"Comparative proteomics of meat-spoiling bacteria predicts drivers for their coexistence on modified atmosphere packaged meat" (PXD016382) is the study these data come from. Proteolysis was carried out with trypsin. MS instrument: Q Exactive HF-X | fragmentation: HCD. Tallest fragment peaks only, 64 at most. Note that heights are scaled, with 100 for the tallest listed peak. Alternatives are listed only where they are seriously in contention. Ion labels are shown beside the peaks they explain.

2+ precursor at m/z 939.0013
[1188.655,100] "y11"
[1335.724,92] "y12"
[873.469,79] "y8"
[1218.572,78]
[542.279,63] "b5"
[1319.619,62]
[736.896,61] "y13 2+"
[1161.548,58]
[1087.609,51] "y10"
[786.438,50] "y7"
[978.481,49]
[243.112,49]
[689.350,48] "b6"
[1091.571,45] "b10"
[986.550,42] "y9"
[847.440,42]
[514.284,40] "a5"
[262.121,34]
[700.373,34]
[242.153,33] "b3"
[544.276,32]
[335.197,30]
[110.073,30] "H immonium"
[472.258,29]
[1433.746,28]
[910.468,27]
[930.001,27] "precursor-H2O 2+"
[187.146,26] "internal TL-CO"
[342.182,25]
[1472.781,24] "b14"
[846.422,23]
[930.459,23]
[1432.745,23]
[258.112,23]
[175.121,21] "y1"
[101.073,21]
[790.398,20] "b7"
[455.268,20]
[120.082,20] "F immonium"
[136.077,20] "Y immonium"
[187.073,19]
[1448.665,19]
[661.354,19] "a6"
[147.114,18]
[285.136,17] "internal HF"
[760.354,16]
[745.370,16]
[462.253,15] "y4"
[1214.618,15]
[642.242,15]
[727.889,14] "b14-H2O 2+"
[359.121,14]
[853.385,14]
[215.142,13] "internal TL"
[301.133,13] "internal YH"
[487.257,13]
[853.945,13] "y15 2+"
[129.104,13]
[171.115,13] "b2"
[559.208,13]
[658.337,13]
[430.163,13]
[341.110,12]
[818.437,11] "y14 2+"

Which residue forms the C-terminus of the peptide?
Arginine (R)

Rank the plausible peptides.
VAAYHFTTLSPNIGMVR
Assignment confidence: confident, 99%
Could also be: none